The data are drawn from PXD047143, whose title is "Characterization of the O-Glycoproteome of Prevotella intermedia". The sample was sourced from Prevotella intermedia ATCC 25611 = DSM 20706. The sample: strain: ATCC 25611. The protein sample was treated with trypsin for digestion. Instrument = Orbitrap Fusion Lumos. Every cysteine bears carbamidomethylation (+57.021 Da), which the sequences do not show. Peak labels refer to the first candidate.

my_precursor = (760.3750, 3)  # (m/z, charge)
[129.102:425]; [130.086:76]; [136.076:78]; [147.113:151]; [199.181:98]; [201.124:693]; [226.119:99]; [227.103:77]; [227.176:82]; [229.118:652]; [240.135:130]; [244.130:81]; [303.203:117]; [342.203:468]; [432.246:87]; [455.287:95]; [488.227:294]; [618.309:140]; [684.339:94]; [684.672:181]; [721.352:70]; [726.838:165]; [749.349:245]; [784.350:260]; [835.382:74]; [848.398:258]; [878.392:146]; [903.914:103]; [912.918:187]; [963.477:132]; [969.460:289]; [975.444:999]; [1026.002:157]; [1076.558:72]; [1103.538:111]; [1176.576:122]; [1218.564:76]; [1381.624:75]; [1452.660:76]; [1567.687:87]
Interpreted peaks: 147.113 y1 +K; 303.203 y3 +GV; 432.246 y4 +E; 618.309 y6 +GE; 749.349 y7 +M; 878.392 y8 +E; 975.444 y9 +P; 488.227 y9^2; 1103.538 y10 +K; 1218.564 y11 +D; 1381.624 y12 +Y; 1452.660 y13 +A; 726.838 y13^2; 1567.687 y14 +N[+0.9840]; 784.350 y14^2; 848.398 y15^2 +K; 912.918 y16^2 +E; 969.460 y17^2 +I; 1026.002 y18^2 +I; 684.339 y18^3; 229.118 b2 +DI; 342.203 b3 +I; 455.287 b4 +I; 1176.576 b10; 129.102 y1-H2O; 130.086 y1-NH3; 903.914 y16-H2O^2; 201.124 a2; 199.181 II-CO internal; 227.103 PE internal; 227.176 II internal; 244.130 KN[+0.9840] internal; 136.076 immonium Y; 684.672 y18^3+i
Sequence: DIIIEKN[+0.9840]AYDKPEMGEEGVK
Estimated probability: 0.99
PTMs: deamidation on N7 | Formula: C99H159N23O36S | Error: -0.3 ppm | Intensity explained: 93% | Bond coverage: 16 of 19 | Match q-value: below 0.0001 | Observed mass: 2278.103 Da | Residues the ladder does not order: D1-I2, G15-E16, G18-V19